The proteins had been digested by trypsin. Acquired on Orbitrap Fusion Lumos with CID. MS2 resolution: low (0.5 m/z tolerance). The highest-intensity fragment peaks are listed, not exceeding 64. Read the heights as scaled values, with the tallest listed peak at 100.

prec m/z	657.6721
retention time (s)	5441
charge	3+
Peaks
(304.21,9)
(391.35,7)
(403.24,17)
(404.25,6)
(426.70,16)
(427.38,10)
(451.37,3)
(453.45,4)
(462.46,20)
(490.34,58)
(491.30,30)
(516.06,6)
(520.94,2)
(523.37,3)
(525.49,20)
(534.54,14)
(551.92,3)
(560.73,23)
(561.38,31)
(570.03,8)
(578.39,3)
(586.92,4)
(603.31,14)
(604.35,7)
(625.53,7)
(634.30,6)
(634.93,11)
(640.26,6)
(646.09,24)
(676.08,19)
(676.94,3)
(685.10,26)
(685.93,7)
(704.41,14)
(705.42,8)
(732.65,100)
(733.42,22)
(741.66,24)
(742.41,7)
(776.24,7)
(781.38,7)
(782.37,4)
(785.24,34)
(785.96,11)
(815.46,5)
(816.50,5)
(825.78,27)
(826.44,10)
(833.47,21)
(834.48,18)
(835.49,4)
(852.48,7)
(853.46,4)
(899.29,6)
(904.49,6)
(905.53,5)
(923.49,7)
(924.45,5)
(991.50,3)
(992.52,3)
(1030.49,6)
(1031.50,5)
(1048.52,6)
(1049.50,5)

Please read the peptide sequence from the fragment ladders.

The neutral mass calculated from the precursor m/z 657.6721 and charge 3+ is 1969.994 Da.

From a start of water plus a proton (19.018), the y ions read from the C-terminal end:
y2 304.21: +285.19 = possibly E + R, or V + W
y3 403.24: +99.03 = V
y4 490.34: +87.10 = S
y5 603.31: +112.97 = L/I
y6 704.41: +101.10 = T
y7 833.47: +129.06 = E
y8 904.49: +71.02 = A
y9 991.50: +87.01 = S
y10 1048.52: +57.02 = G
Spacing between the final y ion and MH+: 922.48 = possibly K(+304.21) + W, after taking off the terminal +304.21

Series: b; read from: N-terminus; start: a proton (1.007):
b2 523.37: +522.36 = possibly A + F, or A + M(+15.99), or M + S, after taking off the terminal +304.21
b4 781.38: +258.01 = maybe E + E
b5 852.48: +71.10 = A
b6 923.49: +71.01 = A

That gives [522.36 Da][258.01 Da]AAGSAETLSV[285.19 Da]; these steps do not settle the rest. I and L are not distinguished.

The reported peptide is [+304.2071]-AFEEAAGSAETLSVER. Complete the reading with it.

522.36 = [+304.2071]-AF (calculated 522.313)
258.01 = EE (calculated 258.085)
285.19 = ER (calculated 285.144)
Whole peptide: calculated 1969.992 Da, measured 1969.994.

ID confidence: very strong
Fragment ions: 732.65 (b(12)-H2O^2), 490.34 (y(4)), 785.24 (b(13)^2), 685.10 (b(11)^2), 741.66 (b(12)^2), 560.73 (y(11)^2 or b(9)-H2O^2), 833.47 (y(7)), 462.46 (b(6)^2), 676.08 (b(11)-H2O^2), 403.24 (y(3)), 426.70 (b(5)^2), 704.41 (y(6)), 534.54 (b(8)^2), 603.31 (y(5)), 304.21 (y(2)), 705.42 (y(6)+i), 570.03 (b(9)^2), 604.35 (y(5)+i), 923.49 (b(6)), 781.38 (b(4)), 852.48 (b(5)), 904.49 (y(8)), 404.25 (y(3)+i), 1048.52 (y(10)), 1030.49 (y(10)-H2O), 924.45 (b(6)+i), 815.46 (y(7)-H2O), 853.46 (b(5)+i), 782.37 (b(4)+i), 991.50 (y(9)), 523.37 (b(2))